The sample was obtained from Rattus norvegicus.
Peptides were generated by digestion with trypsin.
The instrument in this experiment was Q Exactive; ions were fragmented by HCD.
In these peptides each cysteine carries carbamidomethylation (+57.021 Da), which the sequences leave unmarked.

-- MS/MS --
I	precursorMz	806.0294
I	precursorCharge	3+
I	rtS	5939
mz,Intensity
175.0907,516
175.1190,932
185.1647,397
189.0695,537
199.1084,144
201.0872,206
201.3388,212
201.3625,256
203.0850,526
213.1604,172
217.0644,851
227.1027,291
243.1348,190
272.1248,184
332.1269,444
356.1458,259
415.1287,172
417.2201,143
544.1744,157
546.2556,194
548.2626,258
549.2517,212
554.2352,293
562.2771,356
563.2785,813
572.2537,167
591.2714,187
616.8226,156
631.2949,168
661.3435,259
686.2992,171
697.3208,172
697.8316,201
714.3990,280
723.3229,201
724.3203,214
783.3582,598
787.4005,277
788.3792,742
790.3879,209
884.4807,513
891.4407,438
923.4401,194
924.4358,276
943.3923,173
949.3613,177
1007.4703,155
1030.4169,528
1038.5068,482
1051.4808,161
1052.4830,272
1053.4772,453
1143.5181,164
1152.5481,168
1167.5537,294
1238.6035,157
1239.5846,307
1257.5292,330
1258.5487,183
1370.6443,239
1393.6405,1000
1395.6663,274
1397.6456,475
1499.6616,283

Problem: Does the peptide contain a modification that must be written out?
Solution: None.

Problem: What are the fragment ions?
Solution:
175.1190,y1
549.2517,y5
686.2992,y6
783.3582,y7
943.3923,y8
1030.4169,y9
1143.5181,y10
572.2537,y10^2
1257.5292,y11
1370.6443,y12
1499.6616,y13
1007.4703,y19^2
203.0850,b2
332.1269,b3
175.0907,a2
272.1248,int AEA

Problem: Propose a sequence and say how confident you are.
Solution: MAEASGADALELNLSCPHGMGER
ID confidence: confident

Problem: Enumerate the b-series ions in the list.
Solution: b2 and b3.